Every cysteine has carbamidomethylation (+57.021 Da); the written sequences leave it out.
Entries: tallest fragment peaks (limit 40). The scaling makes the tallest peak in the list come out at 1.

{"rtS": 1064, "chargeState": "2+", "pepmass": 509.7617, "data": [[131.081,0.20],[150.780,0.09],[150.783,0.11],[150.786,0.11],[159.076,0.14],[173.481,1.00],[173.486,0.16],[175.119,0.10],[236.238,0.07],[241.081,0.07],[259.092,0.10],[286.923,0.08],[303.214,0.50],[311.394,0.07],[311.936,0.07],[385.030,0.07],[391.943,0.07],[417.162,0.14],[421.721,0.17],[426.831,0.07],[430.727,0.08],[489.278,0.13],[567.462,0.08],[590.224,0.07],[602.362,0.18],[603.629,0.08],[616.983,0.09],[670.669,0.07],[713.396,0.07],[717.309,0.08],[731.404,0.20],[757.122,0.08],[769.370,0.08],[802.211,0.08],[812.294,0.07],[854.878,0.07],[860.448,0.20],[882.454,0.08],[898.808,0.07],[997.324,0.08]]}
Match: SAEEIADKR
Estimated probability: 0.99
PTMs: none
Chemical formula: C41H71N13O17
Calculated monoisotopic mass: 1017.5091 Da
Error: -0.2 ppm
Cleavages seen: 6 of 8
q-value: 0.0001
Residues the ladder does not order: S1-A2, A6-D7
Labelled peaks:
175.119 → y1
303.214 → y2
489.278 → y4
602.362 → y5
731.404 → y6
860.448 → y7
430.727 → y7²⁺
159.076 → b2
417.162 → b4
713.396 → y6-H2O
421.721 → y7-H2O²⁺
131.081 → a2

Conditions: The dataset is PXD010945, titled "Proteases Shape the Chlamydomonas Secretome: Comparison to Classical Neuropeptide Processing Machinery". Sample source (organism): Chlamydomonas reinhardtii. Sample conditions: material: soluble secretome of mating gametes; extract: SDS-PAGE gel slice, tryptic digest. The proteins were cleaved with trypsin. Fragmentation was carried out by HCD, with Orbitrap Fusion as the instrument.